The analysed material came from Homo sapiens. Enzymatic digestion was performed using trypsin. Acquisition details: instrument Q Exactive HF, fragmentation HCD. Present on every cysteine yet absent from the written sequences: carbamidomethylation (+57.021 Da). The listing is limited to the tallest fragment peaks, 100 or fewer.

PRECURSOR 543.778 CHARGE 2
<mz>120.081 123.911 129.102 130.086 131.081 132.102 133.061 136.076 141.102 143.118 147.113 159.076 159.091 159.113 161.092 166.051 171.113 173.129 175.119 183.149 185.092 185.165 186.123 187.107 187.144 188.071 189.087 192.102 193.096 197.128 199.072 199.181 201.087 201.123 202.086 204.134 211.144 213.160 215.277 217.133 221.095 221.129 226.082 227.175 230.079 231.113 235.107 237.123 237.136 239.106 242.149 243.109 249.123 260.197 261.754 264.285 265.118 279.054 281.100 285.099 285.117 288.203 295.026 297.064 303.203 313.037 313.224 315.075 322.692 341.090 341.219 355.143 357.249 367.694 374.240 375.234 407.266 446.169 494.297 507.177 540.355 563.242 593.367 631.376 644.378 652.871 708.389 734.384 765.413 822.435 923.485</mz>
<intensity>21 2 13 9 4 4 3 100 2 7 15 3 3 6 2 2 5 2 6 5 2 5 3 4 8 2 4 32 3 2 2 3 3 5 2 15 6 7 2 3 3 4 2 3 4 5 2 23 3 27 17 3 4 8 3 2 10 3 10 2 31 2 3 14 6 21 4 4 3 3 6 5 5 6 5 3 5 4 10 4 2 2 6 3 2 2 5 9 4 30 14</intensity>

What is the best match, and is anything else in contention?
#1 YTGGDVSFIK, 99%

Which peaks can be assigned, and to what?
147.113  y1
260.197  y2
407.266  y3
494.297  y4
593.367  y5
708.389  y6
765.413  y7
822.435  y8
923.485  y9
265.118  b2
129.102  y1-H2O
130.086  y1-NH3
237.123  a2
230.079  int(GGD)
120.081  imm. F
136.076  imm. Y

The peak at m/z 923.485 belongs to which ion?
m/z 923.485 is due to y9, that is, the last 9 residues (TGGDVSFIK), charge 1+.

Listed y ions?
y1, y2, y3, y4, y5, y6, y7, y8 and y9.